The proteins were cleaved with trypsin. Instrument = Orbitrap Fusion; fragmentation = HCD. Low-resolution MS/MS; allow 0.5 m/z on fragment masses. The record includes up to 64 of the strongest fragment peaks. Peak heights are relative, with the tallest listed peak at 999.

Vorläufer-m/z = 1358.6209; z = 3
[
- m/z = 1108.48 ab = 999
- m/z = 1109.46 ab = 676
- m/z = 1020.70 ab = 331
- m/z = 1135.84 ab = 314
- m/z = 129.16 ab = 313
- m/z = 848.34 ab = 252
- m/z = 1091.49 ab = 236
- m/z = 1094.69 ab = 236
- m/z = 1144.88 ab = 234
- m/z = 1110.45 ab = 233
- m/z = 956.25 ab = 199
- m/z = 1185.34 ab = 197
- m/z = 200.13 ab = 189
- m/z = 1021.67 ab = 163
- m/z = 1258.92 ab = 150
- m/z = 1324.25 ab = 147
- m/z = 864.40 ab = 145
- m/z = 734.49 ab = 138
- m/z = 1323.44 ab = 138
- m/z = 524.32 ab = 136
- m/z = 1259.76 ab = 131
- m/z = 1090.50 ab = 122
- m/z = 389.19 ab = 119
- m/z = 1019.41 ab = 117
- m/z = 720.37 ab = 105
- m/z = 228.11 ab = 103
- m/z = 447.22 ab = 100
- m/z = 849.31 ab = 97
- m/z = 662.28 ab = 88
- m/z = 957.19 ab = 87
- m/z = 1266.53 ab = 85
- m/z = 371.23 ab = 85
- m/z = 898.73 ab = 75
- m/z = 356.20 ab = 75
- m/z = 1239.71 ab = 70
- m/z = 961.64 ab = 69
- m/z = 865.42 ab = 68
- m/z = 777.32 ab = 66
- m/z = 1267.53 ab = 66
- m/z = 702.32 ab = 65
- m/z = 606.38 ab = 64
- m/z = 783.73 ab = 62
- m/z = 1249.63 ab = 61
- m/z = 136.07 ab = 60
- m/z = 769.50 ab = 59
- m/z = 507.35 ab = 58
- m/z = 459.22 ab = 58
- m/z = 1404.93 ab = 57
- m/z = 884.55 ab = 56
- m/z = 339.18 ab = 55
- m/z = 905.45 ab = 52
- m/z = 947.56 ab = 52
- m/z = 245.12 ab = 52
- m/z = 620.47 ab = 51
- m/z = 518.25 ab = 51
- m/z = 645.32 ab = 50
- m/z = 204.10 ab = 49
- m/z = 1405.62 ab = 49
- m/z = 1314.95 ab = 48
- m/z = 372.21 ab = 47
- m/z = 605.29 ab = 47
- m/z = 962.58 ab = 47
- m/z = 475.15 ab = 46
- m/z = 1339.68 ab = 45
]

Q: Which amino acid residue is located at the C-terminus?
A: Alanine, written A.

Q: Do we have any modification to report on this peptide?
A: None.

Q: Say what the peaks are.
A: immonium Y (136.07), a2 (200.13), y2 (204.10), b2 (228.11), b3-NH3 (339.18), b3 (356.20), y4-H2O (371.23), y4 (389.19), b5-NH3 (507.35), y5 (518.25), b5 (524.32), y6 (605.29), b11++ (620.47), y7-NH3 (645.32), y7 (662.28), b7 (734.49), y8 (777.32), b14++ (848.34), y9 (864.40), y9 13C (865.42), b15++ (898.73), b16++ (956.25), b9 (961.64), b9 13C (962.58), b17++ (1020.70), y11-H2O (1090.50), y11-NH3 (1091.49), y11 (1108.48), y11 13C (1109.46), b19-H2O++ (1135.84), b19++ (1144.88), b20-H2O++ (1185.34), b11 (1239.71), b21++ (1258.92), y13 (1266.53), y13 13C (1267.53), b22++ (1323.44), b23++ (1404.93)

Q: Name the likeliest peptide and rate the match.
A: {"NLKPAPIKVYDYYETDEFTVEEYSAPFSDGSEQGNA": "99%"}

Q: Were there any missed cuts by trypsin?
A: 1 missed: after K8.

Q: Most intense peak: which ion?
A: The m/z 1108.48 peak is y11, meaning the last 11 residues (PFSDGSEQGNA), charge 1+.

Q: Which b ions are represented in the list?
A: b2, b3, b5, b7, b9, b11, b14, b15, b16, b17, b19, b21, b22 and b23.

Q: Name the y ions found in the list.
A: y2, y4, y5, y6, y7, y8, y9, y11 and y13.